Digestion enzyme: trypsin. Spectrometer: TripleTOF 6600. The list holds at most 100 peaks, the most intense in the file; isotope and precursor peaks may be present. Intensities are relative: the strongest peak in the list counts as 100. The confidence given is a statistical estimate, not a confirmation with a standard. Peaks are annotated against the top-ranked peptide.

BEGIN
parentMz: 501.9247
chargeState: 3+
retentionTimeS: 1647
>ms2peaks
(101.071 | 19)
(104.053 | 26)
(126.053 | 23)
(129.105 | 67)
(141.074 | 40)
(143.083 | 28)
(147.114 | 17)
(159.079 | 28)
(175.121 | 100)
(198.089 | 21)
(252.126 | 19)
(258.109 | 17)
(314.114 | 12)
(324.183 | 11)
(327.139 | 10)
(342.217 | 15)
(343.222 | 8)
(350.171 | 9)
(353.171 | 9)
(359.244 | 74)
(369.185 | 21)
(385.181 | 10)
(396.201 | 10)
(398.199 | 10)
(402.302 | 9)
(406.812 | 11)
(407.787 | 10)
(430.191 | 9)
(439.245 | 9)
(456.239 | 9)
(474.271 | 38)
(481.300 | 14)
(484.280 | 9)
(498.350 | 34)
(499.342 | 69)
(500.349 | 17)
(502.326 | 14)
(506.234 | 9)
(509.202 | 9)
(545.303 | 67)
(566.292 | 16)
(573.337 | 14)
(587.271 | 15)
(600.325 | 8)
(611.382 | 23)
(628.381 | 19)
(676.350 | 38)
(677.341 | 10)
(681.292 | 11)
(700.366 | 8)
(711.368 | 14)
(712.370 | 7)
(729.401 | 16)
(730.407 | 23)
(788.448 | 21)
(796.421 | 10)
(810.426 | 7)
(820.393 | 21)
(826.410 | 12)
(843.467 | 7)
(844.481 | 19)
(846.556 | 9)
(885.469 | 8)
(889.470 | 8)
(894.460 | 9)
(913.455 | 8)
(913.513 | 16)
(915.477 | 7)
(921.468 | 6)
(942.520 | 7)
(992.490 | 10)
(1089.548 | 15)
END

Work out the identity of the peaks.
175.121 (y1 +R), 359.244 (y3 +AL), 474.271 (y4 +D), 545.303 (y5 +A), 676.350 (y6 +M), 820.393 (y8 +GS), 921.468 (y9 +T), 992.490 (y10 +A), 1089.548 (y11 +P), 342.217 (y3-17), 600.325 (y12-18(2+)), 198.089 (b2-18), 398.199 (b4-17), 566.292 (b6-17), 810.426 (b9-18), 101.071 (a1), 258.109 (internal ADA), 104.053 (imm(M))

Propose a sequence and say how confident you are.
* QSAKPATGSMADALR | very high, 99%

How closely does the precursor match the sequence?
Calc. m/z 501.9243, error +0.8 ppm.